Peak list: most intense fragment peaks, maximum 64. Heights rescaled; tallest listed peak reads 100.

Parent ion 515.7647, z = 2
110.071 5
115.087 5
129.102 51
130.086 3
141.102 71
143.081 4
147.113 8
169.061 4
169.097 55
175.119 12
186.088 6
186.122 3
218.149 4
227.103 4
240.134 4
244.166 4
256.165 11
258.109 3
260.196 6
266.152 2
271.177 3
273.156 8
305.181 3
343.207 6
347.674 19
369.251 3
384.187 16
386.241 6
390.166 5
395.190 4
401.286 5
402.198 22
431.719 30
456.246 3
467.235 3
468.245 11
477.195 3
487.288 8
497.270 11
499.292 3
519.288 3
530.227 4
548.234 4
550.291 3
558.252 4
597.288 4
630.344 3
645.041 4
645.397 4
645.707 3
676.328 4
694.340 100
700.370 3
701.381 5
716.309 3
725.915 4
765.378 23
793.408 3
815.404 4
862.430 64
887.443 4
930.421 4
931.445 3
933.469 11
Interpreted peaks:
m/z 147.11: y1 +K
m/z 218.15: y2 +A
m/z 305.18: y3 +S
m/z 468.25: y4 +Y
m/z 597.29: y5 +E
m/z 694.34: y6 +P
m/z 347.67: y6++
m/z 765.38: y7 +A
m/z 862.43: y8 +P
m/z 431.72: y8++
m/z 933.47: y9 +A
m/z 467.24: y9++
m/z 169.10: b2 +PA
m/z 266.15: b3 +P
m/z 129.10: y1-H2O
m/z 130.09: y1-NH3
m/z 676.33: y6-H2O
m/z 141.10: a2
m/z 227.10: internal PE
m/z 240.13: internal APA
m/z 390.17: internal PEY
m/z 395.19: internal PAPE
m/z 477.20: internal PEYS
m/z 548.23: internal PEYSA
m/z 558.25: internal PAPEY
First choice: PAPAPEYSAK
Assignment confidence: very high, 99%
PTMs: none | Molecular formula: C47H71N11O15 | Precursor error: +1.7 ppm | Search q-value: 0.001 | Protein: Secreted protein (Amuc_1986, B2UNT1) | Organism: Akkermansia muciniphila | Precursor neutral mass: 1029.515 Da

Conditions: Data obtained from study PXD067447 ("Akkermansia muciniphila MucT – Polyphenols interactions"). The biological source of the sample is Akkermansia muciniphila ATCC BAA-835. Sample conditions: strain: MucT (ATCC BAA-835); material: cells; medium: basal medium; treatment: vehicle control; time: 21 h. Digest: trypsin. Measured on Orbitrap Exploris 480 (HCD).